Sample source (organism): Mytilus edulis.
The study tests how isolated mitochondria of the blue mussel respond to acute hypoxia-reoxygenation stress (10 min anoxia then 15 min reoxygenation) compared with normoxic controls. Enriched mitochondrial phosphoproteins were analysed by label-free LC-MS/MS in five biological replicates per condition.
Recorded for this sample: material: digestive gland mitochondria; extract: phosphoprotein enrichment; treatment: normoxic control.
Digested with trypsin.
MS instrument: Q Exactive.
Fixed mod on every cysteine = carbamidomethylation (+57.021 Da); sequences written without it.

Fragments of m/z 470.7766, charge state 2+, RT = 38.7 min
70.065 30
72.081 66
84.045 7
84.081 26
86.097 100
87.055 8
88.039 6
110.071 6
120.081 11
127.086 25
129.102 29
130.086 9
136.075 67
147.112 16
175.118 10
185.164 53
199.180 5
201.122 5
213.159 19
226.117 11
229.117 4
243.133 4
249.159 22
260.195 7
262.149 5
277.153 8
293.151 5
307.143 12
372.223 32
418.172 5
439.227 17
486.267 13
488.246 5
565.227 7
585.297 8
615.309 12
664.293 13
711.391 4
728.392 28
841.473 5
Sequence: VLLENPQK
ID confidence: 99%
Modified residues: none | Theoretical neutral mass: 939.5389 Da | Error: -0.3 ppm | Explained intensity: 64% | Cleavages seen: 6 of 7 | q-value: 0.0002 | Source protein: peptidyl-tRNA hydrolase (MEDL_49357, A0A8S3U458) | Residues: 154-161 | Measured neutral mass: 939.539 Da | Order not shown by the fragments: P6-Q7
Fragment annotation:
70.07  imm P
72.08  imm V
84.05  imm E-H2O
84.08  imm K-NH3
86.10  imm L/I
87.06  imm N
129.10  y1-H2O
130.09  y1-NH3
147.11  y1
185.16  a2
213.16  b2
226.12  internal PQ
243.13  internal LE
372.22  y3
486.27  y4
615.31  y5
728.39  y6
841.47  y7